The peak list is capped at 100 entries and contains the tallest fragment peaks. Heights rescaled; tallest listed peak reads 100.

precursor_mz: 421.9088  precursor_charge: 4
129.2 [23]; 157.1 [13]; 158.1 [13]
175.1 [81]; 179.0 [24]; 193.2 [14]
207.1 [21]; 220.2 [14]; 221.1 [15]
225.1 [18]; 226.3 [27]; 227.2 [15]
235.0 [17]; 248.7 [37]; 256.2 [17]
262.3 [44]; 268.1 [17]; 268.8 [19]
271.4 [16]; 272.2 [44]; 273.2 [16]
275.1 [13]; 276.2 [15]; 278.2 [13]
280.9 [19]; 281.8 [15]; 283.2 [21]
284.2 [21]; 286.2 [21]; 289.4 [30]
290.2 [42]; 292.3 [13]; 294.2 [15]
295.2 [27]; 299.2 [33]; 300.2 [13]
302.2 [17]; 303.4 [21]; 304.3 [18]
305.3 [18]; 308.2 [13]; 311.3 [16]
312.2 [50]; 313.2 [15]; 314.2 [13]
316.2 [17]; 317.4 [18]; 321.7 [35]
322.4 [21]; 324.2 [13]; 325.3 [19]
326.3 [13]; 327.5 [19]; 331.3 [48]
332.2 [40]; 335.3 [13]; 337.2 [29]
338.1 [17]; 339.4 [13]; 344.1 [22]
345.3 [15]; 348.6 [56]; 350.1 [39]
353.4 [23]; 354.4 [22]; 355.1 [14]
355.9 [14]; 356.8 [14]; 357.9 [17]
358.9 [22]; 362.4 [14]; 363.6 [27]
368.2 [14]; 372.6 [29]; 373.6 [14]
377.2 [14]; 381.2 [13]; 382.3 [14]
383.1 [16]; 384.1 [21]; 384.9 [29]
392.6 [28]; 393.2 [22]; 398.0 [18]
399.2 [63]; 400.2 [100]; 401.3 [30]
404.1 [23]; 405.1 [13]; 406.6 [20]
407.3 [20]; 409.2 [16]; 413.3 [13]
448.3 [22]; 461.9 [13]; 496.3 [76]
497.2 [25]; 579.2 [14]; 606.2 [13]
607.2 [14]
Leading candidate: RDKS[Phospho]HS[Phospho]HT[Phospho]PSHR
Confidence: 99%
Other candidates: n/a
Molecular formula: C58H96N25O28P3 | Error: -0.5 ppm | Share of listed intensity explained: 22% | Bonds covered: 5 of 11 | From protein: Serine/arginine repetitive matrix protein 2 (Srrm2, Q8BTI8) | Protein's organism: Mus musculus | Neutral mass: 1683.606 Da | Stretches of unproven order: R1-K3, S4-T8
Peaks accounted for:
y1: 175.1
y4^2: 248.7
b2 or y6^3: 272.2
y2: 312.2
y3: 399.2
b3: 400.2
b3 M+1: 401.3
y4: 496.3
y4 M+1: 497.2

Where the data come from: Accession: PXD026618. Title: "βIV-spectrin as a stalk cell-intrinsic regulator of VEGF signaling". Sample organism: Mus musculus. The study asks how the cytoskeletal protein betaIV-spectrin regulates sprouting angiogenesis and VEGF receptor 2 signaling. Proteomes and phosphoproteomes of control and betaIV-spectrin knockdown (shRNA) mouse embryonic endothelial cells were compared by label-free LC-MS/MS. The experiment used Orbitrap Fusion Lumos as its mass spectrometer. Fragment tolerance: 0.5 m/z.